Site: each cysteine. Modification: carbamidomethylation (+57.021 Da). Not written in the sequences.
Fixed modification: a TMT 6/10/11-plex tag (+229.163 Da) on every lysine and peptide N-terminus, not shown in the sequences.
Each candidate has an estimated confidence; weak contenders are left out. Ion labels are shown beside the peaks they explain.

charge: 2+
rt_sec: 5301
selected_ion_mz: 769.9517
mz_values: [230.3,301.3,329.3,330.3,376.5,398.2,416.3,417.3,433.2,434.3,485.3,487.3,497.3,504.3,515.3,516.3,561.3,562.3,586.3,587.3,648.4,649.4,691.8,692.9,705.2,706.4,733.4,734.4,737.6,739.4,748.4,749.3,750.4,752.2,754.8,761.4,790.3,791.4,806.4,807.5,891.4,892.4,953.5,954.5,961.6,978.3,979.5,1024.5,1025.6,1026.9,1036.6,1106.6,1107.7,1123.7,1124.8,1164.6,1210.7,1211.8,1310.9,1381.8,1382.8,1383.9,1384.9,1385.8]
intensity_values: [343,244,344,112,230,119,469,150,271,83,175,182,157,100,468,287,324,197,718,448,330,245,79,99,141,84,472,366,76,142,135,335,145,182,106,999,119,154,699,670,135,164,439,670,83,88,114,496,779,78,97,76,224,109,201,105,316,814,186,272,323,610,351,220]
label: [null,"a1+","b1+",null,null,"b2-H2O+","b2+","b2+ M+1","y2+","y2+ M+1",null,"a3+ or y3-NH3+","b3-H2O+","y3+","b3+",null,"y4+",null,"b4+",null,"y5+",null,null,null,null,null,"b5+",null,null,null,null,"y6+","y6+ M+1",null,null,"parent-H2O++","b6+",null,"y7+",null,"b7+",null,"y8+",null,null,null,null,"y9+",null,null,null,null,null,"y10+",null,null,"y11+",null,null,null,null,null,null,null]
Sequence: VSVAFGTSGAGK (confidence 99%)
Modified residues: only the fixed ones
Chemical formula: C63[13C]8H117N15[15N]2O20
Precursor error: +1.2 ppm
Share of listed intensity explained: 46%
Cleavages seen: 10 of 11
Order not fixed by the main ion series: G11-K12

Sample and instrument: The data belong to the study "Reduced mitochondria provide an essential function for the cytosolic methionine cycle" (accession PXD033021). Derived from Paratrimastix pyriformis. Experimental condition: material: cells; tmt channels: differential centrifugation subcellular fractions (LOPIT). Cleavage enzyme: trypsin. The instrument was Orbitrap Fusion, and the fragmentation method was CID. Fragments were measured at unit resolution, so match them within 0.5 m/z.